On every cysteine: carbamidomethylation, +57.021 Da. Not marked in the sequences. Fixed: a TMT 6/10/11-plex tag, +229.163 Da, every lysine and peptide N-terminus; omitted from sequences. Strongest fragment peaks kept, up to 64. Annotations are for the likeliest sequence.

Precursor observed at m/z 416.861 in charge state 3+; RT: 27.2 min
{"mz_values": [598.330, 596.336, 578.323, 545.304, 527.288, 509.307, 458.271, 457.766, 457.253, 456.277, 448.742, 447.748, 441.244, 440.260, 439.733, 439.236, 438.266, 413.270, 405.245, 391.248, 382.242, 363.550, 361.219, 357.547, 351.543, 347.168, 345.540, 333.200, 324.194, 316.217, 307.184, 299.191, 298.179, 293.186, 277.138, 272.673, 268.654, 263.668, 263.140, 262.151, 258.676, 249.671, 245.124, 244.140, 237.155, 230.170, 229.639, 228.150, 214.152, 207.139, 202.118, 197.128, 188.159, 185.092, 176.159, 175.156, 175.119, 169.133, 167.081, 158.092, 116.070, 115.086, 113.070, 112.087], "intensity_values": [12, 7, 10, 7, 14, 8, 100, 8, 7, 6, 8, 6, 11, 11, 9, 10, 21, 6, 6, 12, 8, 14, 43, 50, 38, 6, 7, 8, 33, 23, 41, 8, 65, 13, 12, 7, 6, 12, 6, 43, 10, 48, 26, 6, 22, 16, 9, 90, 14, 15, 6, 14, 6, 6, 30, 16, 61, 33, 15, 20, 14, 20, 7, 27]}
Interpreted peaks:
- 112.087: Imm-R-NH3
- 158.092: y1-NH3
- 175.119: y1
- 228.150: b2-H3PO4^2
- 229.639: y4^2
- 230.170: whole tag
- 244.140: y2-H2O
- 245.124: y2-NH3
- 262.151: y2
- 263.668: b3-H3PO4^2
- 277.138: b2^2
- 347.168: b4-H3PO4^2
- 361.219: y3
- 440.260: y4-H2O
- 441.244: y4-NH3
- 458.271: y4
- 527.288: y5-H3PO4
- 598.330: y6-H3PO4
Proposed peptide: S(+79.97)RAS(+79.97)PVSR [0.99]
Mods: phosphorylation on S1 and phosphorylation on S4 | Chemical formula: C42[13C]4H84N15[15N]O20P2 | Monoisotopic mass: 1247.5628 Da | Share of listed intensity explained: 41% | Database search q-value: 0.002 | From protein: Serine/arginine repetitive matrix protein 2 (SRRM2, Q9UQ35) | Location: 1913-1920 | Observed mass: 1247.561 Da | Order taken from the database: S1-R2, A3-S4

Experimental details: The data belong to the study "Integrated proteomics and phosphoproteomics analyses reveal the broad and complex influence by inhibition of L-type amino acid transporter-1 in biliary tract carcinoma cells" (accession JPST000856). Biological source: Homo sapiens. Sample details: strain: KKU-100; material: biliary tract cancer cells; extract: IMAC phosphopeptide enrichment. The peptides result from digestion with trypsin. MS instrument: Q Exactive.